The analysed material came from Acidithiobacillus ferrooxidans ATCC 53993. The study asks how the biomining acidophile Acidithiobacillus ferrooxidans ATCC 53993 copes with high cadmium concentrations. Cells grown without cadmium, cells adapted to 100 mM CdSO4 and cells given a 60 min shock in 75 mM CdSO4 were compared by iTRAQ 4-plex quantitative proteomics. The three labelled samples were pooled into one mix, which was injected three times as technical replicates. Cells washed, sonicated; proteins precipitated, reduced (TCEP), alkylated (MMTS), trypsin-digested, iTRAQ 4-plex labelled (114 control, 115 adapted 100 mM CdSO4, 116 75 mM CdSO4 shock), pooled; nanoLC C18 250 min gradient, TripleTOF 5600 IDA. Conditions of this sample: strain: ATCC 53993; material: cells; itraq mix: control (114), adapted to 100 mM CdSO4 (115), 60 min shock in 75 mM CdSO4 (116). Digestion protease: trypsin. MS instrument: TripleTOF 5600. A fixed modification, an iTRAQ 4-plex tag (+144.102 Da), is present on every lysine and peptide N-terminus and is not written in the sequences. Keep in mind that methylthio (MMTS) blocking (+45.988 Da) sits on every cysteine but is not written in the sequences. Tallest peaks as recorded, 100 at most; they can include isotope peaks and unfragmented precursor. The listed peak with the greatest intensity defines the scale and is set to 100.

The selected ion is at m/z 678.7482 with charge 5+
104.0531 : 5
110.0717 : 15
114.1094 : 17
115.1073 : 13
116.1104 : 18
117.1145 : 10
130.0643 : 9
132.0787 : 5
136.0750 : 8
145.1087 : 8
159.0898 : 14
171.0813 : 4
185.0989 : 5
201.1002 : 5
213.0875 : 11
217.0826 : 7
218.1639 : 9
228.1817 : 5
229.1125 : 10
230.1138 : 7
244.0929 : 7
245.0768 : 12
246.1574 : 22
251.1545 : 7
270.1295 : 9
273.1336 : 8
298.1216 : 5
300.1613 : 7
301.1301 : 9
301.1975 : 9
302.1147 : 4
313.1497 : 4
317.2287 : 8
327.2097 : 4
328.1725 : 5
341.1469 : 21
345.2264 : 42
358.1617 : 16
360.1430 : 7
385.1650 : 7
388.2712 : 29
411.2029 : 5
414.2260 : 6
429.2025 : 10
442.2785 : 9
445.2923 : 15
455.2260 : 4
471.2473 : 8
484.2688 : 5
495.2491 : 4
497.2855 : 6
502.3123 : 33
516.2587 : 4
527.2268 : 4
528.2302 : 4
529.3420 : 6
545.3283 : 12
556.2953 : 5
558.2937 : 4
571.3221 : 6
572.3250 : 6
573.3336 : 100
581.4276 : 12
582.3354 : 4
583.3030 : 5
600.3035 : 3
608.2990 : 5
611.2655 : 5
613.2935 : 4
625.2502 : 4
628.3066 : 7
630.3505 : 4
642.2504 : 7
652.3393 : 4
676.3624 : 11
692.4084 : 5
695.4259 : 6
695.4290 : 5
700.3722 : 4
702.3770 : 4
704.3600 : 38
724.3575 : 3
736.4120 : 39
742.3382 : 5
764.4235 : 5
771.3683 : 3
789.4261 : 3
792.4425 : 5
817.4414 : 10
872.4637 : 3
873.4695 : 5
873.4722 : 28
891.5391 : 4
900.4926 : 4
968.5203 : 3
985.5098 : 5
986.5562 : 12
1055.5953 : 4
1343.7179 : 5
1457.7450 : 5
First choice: TVPMMLTSPDQWDSEALDEILHYAGGPK
Reliability: secure
Precursor error: +14.2 ppm
Intensity explained: 50%
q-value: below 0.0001
Protein match: Transcriptional initiation protein Tat (DN052_12940, A0A2W1K142)
Protein positions: 73-100
Measured neutral mass: 3388.705 Da
Order not shown by the fragments: T7-D13, S14-E15, A16-L17, D18-I20, Y23-A24, P27-K28
Peak identities: 388.2712 [y2 +PK], 445.2923 [y3 +G], 502.3123 [y4 +G], 736.4120 [y6 +YA], 873.4695 [y7 +H], 986.5562 [y8 +L], 1343.7179 [y11 +DEI], 764.4235 [y13++ +AL], 872.4637 [y15++ +SE], 246.1574 [b1 +T], 345.2264 [b2 +V], 442.2785 [b3 +P], 704.3600 [b5 +MM], 817.4414 [b6 +L], 327.2097 [b2-H2O], 900.4926 [b7-H2O], 218.1639 [a1], 317.2287 [a2], 676.3624 [a5], 328.1725 [internal VPM], 341.1469 [internal PDQ], 358.1617 [internal LDE], 360.1430 [internal PMM], 429.2025 [internal EALD], 471.2473 [internal LDEI], 527.2268 [internal PDQW], 642.2504 [internal PDQWD], 104.0531 [imm. M], 110.0717 [imm. H], 136.0750 [imm. Y], 159.0898 [imm. W], 145.1087 [tag ion], 114.1094 [reporter ion], 115.1073 [reporter ion], 116.1104 [reporter ion], 117.1145 [reporter ion]